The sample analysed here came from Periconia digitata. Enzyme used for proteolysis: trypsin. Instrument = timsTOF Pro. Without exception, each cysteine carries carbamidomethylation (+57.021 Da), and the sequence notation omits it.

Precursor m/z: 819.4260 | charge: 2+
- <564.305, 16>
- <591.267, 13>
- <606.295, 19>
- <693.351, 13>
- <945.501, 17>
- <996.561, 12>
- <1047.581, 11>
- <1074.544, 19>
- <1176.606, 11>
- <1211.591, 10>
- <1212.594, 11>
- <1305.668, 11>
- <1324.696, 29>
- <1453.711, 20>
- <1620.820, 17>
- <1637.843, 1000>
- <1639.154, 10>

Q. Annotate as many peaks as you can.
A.
precursor 1637.843
y10 1324.696
y11 1453.711
y8 1074.544
y9++ 606.295
y7 945.501
b5 564.305
b6 693.351
y4 591.267
y9 isotope 1212.594
b11 1305.668
b10 1176.606
b9 1047.581
y9 1211.591

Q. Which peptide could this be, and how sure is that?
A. IAELHEQLLEEWK [99%]

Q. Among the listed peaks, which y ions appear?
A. y4, y7, y8, y9, y10 and y11.

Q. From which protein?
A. FAD-binding PCMH-type domain-containing protein (PDIGIT_LOCUS2715, A0A9W4XFE0), residues 356 to 368.

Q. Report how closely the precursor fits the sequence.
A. That is an error of -5.3 ppm, since the calculated m/z is 819.4303.

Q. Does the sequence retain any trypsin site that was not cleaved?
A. It has none.